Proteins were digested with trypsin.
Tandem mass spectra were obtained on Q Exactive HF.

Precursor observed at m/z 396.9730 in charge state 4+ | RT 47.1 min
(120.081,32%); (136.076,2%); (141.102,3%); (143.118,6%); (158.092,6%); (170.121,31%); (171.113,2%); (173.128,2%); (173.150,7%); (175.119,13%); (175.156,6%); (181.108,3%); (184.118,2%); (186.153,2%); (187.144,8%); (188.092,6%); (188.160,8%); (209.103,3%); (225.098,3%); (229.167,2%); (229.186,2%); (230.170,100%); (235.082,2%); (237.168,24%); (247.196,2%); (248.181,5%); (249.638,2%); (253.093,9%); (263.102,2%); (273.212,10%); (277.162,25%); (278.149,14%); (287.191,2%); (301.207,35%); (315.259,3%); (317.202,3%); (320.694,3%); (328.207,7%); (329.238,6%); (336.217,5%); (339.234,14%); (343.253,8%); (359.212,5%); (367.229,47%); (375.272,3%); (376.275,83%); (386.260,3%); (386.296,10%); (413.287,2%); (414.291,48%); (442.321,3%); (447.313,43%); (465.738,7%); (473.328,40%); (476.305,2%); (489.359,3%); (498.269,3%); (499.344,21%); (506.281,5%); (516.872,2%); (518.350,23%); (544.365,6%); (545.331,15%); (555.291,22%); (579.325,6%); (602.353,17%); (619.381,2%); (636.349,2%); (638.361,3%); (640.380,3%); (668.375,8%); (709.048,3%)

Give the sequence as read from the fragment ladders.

The neutral mass is 1583.863 Da for the 4+ precursor at m/z 396.9730.

y ions in order from the C-terminus, measured from water plus a proton (19.018):
y1 376.275: +357.257 = K(+229.16)
y2 447.313: +71.038 = A
y3 518.350: +71.037 = A
What is left from the last y ion to MH+: 1066.52 = an unread stretch

b ions: N-terminus first, starting mass one proton (1.007):
b1 367.229: +366.222 = H with the terminal +229.16
b2 498.269: +131.040 = M
b3 555.291: +57.022 = G
b4 668.375: +113.084 = L/I

Given the precursor mass, the b ion at 668.375 and the y ion at 518.350 break bonds that are 399.15 apart: an unread stretch

Putting the steps together: (tmt)-HMGL[399.15 Da]AAK(tmt). This is not a full sequence. Each L may be isoleucine.

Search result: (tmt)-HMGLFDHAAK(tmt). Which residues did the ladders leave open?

399.15: FDH, 399.154 by calculation
Its calculated mass is 1583.865 Da, and the precursor gives 1583.863.

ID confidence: very strong
Fragment ions: imm(F) = 120.081, b1++ = 184.118, tag ion = 230.170, b2++ = 249.638, b3++ = 278.149, y4++ = 328.207, a1 = 339.234, b1 = 367.229, y1 = 376.275, y2 = 447.313, b6++ = 465.738, b2 = 498.269, y3 = 518.350, b3 = 555.291, a4 = 640.380, b4 = 668.375